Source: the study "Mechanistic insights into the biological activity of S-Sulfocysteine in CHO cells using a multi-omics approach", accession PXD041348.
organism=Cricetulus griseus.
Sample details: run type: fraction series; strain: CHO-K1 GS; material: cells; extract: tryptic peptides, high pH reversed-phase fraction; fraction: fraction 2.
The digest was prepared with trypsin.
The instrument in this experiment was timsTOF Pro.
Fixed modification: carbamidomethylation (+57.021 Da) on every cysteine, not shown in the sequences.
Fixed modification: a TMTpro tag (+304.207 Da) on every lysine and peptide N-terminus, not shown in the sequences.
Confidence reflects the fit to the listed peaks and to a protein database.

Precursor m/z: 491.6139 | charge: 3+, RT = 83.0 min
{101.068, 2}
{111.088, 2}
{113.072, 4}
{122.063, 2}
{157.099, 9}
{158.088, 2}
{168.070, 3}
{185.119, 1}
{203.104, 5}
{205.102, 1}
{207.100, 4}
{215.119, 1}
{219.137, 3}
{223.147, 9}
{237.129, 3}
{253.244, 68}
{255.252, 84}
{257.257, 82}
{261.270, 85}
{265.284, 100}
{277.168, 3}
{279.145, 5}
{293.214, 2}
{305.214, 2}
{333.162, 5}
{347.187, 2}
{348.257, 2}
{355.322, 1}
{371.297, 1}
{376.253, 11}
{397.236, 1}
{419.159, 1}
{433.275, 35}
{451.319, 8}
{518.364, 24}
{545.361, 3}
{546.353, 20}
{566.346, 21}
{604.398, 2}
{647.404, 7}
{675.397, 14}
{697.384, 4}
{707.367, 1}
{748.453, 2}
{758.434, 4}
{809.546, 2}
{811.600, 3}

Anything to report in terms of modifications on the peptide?
The answer is no.

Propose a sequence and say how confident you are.
AGLETMDK
Match probability: 0.99

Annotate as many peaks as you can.
451.319 (y1+) | 566.346 (y2+) | 697.384 (y3+) | 376.253 (b1+) | 433.275 (b2+) | 546.353 (b3+) | 675.397 (b4+) | 758.434 (b5-H2O+) | 348.257 (a1+) | 518.364 (a3+) | 647.404 (a4+) | 305.214 (whole tag)

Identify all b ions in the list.
b1, b2, b3 and b4.